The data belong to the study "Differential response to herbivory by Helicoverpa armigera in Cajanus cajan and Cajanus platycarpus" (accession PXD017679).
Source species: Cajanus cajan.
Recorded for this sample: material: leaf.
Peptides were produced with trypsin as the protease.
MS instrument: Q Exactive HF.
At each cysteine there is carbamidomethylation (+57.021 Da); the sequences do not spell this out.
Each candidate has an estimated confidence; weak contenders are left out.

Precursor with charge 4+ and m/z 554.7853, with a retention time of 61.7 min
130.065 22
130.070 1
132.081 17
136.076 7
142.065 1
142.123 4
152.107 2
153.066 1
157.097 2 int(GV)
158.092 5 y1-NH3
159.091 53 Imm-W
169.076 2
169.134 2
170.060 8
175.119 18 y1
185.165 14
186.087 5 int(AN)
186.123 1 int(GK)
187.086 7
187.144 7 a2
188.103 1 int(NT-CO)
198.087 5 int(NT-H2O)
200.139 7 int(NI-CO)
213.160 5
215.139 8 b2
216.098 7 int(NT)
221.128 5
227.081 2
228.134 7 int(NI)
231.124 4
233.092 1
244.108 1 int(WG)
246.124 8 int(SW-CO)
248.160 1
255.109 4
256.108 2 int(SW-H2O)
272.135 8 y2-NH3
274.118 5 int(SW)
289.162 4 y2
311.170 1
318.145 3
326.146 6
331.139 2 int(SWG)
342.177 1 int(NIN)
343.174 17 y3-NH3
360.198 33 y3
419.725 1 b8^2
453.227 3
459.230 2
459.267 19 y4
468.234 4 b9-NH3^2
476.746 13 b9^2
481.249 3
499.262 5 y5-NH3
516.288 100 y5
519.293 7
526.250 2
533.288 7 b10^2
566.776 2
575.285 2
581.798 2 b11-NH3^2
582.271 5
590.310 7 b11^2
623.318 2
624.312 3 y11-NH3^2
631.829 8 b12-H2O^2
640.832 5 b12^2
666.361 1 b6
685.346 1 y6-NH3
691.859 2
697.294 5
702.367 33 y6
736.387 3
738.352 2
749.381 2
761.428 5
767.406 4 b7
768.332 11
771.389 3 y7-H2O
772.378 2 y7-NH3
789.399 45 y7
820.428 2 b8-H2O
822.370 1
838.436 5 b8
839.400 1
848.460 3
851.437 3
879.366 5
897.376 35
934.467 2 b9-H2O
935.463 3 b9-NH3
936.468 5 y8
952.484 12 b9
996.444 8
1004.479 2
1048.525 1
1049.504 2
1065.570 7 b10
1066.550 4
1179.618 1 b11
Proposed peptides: {"LTGKHETANINTFSWGVANR": "near certain"}
PTMs: none; Formula: C97H150N30O30; Calculated monoisotopic mass: 2215.1134 Da; Precursor error: -0.6 ppm; Intensity explained: 68%; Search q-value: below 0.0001; Protein: Glutamine synthetase (KK1_005408, A0A151U0G8); Protein's organism: Cajanus cajan; Residues whose order the peaks leave open: L1-T2, G3-E6
Probable co-eluting peptide: IVEADEFMR (2+, m/z 555.27): b2 (213.160), y3 (453.227), y4 (582.271), y5 (697.294), y6 (768.332), y7 (897.376), y8 (996.444)